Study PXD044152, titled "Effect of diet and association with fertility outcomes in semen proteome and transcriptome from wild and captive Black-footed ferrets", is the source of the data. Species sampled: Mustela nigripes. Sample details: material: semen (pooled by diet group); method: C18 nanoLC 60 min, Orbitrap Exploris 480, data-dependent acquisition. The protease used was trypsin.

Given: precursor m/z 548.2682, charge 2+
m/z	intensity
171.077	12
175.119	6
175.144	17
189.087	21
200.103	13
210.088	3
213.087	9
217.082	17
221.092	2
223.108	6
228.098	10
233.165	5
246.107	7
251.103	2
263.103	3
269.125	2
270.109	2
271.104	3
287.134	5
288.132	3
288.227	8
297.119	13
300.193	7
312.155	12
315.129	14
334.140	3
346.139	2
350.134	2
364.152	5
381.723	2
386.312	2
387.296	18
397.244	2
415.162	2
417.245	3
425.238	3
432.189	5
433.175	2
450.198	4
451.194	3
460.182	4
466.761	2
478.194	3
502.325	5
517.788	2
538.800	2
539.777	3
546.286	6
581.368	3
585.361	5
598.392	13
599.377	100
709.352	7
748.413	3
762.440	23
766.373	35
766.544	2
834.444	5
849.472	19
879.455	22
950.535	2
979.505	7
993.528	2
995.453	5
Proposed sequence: SELGYELER
Reliability: high, 99%
Other contenders: none
Formula: C47H74N12O18; Theoretical neutral mass: 1094.5244 Da; Error: -2.3 ppm; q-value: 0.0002; Source protein: Tektin (TEKT5, M3YT93); Residues: 157-165; Precursor neutral mass: 1094.522 Da
Fragment ions:
ion	m/z
y6	766.373
y7	879.455
a2	189.087
b2	217.082
b3-H2O	312.155
y5	709.352
y4	546.286
y1	175.119
y2-NH3	287.134
y3	417.245
int. GYE	350.134